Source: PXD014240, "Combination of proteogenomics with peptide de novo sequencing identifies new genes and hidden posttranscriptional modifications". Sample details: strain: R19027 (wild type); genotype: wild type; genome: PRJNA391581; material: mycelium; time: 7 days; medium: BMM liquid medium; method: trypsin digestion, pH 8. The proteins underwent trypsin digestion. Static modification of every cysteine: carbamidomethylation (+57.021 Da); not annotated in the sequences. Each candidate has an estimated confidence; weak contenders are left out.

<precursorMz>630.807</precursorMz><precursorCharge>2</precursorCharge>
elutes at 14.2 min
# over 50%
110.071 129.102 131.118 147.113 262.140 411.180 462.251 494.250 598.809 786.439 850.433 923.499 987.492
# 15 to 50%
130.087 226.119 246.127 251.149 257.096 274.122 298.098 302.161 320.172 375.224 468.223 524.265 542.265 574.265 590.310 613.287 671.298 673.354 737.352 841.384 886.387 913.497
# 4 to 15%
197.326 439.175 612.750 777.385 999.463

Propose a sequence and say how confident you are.
- LCHLM(ox)TNIDK	99%

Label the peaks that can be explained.
147.113: y1, 262.140: y2, 375.224: y3, 590.310: y5, 737.352: y6, 850.433: y7, 987.492: y8, 494.250: y8++, 574.265: y9++, 274.122: b2, 411.180: b3, 524.265: b4, 671.298: b5, 886.387: b7, 129.102: y1-H2O, 130.087: y1-NH3, 673.354: y6-CH4SO, 786.439: y7-CH4SO, 923.499: y8-CH4SO, 462.251: y8-CH4SO++, 542.265: y9-CH4SO++, 246.127: a2, 598.809: prec-CH4SO++, 251.149: internal-HL, 298.098: internal-CH, 110.071: immonium H

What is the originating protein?
isopentenyl-diphosphate Delta-isomerase (SMACR_04800, A0A8S9A3L4), residues 64 to 73.

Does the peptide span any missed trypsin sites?
Zero.